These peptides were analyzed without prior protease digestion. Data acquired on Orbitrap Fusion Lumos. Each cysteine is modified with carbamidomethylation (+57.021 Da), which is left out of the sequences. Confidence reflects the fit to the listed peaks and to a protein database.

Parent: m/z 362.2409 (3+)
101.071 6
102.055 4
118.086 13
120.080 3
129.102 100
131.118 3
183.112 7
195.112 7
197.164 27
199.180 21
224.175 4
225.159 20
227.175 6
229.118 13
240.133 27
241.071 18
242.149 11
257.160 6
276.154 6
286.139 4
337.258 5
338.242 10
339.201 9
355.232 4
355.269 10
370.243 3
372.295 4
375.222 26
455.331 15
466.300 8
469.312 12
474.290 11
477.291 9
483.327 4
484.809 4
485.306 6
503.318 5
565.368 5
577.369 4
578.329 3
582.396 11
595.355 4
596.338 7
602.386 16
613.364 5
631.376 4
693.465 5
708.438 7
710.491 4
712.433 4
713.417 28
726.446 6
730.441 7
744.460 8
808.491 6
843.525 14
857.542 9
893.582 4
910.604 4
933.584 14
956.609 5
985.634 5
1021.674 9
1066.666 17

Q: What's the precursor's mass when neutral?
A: 1083.701 Da, which is the difference m/z − 1.00728 multiplied by 3.

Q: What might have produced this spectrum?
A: KQVILKEKV (confident)

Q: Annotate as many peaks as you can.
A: 101.071 Imm-Q, 102.055 Imm-E, 118.086 y1, 120.080 b2-H2O++, 240.133 b2-NH3, 257.160 b2, 339.201 b3-NH3, 375.222 y3, 469.312 b4, 485.306 y4-H2O, 503.318 y4, 565.368 b5-NH3, 582.396 b5, 693.465 b6-NH3, 710.491 b6, 956.609 y8
Another precursor seems to contribute: KLIVQIKGSV/3 at m/z 362.24, with 355.269 b3, 631.376 y6, 730.441 y7, 843.525 y8